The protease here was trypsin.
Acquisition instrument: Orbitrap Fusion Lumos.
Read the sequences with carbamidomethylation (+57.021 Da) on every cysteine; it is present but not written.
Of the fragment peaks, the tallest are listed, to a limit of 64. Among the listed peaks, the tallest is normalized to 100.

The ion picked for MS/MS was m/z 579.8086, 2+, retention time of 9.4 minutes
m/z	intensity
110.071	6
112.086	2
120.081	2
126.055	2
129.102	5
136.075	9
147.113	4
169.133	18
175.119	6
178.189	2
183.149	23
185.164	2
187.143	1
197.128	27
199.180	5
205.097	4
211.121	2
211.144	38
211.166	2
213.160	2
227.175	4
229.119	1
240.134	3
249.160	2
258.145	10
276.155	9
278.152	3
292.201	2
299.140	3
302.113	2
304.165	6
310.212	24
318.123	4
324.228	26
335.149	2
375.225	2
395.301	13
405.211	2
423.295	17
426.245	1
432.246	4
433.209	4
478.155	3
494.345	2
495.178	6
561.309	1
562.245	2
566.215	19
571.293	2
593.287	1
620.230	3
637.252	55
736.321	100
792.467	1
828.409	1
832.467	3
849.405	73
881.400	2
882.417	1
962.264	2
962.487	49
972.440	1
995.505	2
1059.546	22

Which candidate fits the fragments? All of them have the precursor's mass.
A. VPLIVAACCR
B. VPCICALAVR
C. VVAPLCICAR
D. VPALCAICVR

A, i.e. VPLIVAACCR. Series b and y, matched ions: 12 for A, 4 for B, 2 for C and 4 for D.

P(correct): 0.99
Peak labels:
| m/z | ion |
|---|---|
| 736.321 | y6 |
| 849.405 | y7 |
| 637.252 | y5 |
| 962.487 | y8 |
| 211.144 | PL internal |
| 197.128 | b2 |
| 324.228 | PLI internal |
| 310.212 | b3 |
| 183.149 | PL-CO internal |
| 1059.546 | y9 |
| 566.215 | y4 |
| 169.133 | a2 |
| 423.295 | b4 |
| 395.301 | a4 |
| 495.178 | y3 |
| 175.119 | y1 |
| 199.180 | LI-CO internal |
| 318.123 | y2-NH3 |
| 227.175 | LI internal |
| 478.155 | y3-NH3 |
| 620.230 | y5-NH3 |
| 213.160 | IV internal |
| 292.201 | b3-H2O |
| 185.164 | IV-CO internal |
| 571.293 | precursor-NH3²⁺ |
| 335.149 | y2 |
| 112.086 | R-NH3 immonium |